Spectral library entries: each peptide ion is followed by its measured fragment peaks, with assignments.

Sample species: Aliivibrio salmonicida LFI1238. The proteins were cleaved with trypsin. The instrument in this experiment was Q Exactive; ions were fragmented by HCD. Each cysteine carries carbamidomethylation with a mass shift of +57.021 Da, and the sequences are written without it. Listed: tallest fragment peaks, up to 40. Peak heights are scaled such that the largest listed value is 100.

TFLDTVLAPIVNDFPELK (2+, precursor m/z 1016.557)
147.113	9	y1
183.149	13	internal-PI-CO
201.124	12	internal-TV
211.144	16	internal-PI
217.082	12	internal-DT
221.129	62	a2
227.103	18	internal-PE
233.165	11	internal-FL-CO
249.123	53	b2
260.197	24	y2
261.160	11	internal-FL
298.140	20	internal-DTV-H2O
310.212	11	internal-PIV
312.155	21	internal-LDT-H2O
314.208	9	internal-TVL
316.150	15	internal-DTV
330.165	12	internal-LDT
340.187	12	internal-PEL
344.197	11	b3-H2O
362.207	10	b3
376.187	20	internal-FLD
459.224	14	b4-H2O
477.235	24	b4
486.292	75	y4
539.283	18	internal-PIVND
542.261	14	?
546.259	9	?
560.271	12	b5-H2O
578.282	12	b5
631.346	8	?
633.361	49	y5
641.330	17	?
659.340	24	b6-H2O
686.352	14	internal-PIVNDF
748.386	10	y6
862.427	19	y7
961.498	12	y8
1171.637	100	y10
1242.673	48	y11
1355.758	41	y12
Match confidence: almost certain, 99%

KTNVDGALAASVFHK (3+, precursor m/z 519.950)
110.072	91	imm H
120.081	59	imm F
129.102	62	y1-H2O
136.076	21	?
147.113	13	y1
149.045	14	?
157.134	15	?
159.076	63	?
167.055	24	?
173.128	17	?
175.119	23	?
185.165	34	?
187.071	25	?
195.088	26	?
199.181	12	?
233.165	49	?
235.119	19	?
261.159	28	?
266.161	12	y2-H2O
281.051	13	?
284.171	16	y2
299.062	100	?
344.976	17	?
374.214	14	?
415.036	15	?
431.239	14	y3
546.263	25	?
594.821	13	?
617.340	20	y5
658.362	17	?
672.864	22	?
686.346	40	b7
688.376	22	y6
709.326	25	?
759.413	17	y7
780.364	60	?
799.428	14	b8
899.569	19	?
900.568	22	?
988.513	12	?
Match confidence: almost certain, 99%

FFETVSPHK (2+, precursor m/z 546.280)
84.045	2	imm E-H2O
84.081	6	imm K-NH3
86.097	9	?
89.071	1	?
92.174	1	?
102.055	3	imm E
110.072	7	imm H
120.081	100	imm F
129.102	10	y1-H2O
130.086	4	y1-NH3
136.076	3	?
147.113	4	y1
156.077	2	?
157.134	2	?
166.061	2	?
175.119	2	?
185.092	1	internal-SP
200.103	2	?
207.123	2	internal-PH-CO
213.087	2	?
235.119	8	internal-PH
249.123	3	internal-FE-CO
253.130	1	?
266.162	4	y2-H2O
267.149	42	a2
277.118	4	internal-FE
284.172	7	y2
295.144	11	b2
322.150	1	internal-SPH
360.155	1	?
363.213	2	y3-H2O
370.742	1	?
381.224	12	y3
390.205	2	y7-H2O^2
468.256	5	y4
567.325	3	y5
668.372	8	y6
779.403	3	y7-H2O
797.414	7	y7
944.487	1	y8
Match confidence: almost certain, 99%

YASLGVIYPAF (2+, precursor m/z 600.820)
84.045	7	?
84.081	6	?
86.097	100	imm L/I
92.174	8	?
101.071	6	?
102.055	5	?
110.072	5	?
120.081	57	imm F
129.102	19	internal-GV-CO
130.086	4	?
136.076	42	imm Y
141.102	19	internal-PA-CO
147.113	8	?
157.097	7	internal-GV
157.133	8	?
166.086	21	y1
169.097	31	internal-PA
173.129	5	internal-SL-CO
175.119	5	?
185.129	4	?
185.165	7	internal-VI-CO
201.124	6	internal-SL
207.113	9	a2
211.144	4	?
213.160	4	internal-VI
235.108	9	b2
237.123	7	y2
249.123	5	?
256.165	7	?
261.123	4	internal-YP
270.181	6	internal-LGV
303.178	6	?
322.140	4	b3
334.176	28	y3
339.203	7	?
388.255	5	?
497.240	4	y4
503.282	4	?
656.410	4	?
715.433	5	?
Match confidence: almost certain, 99%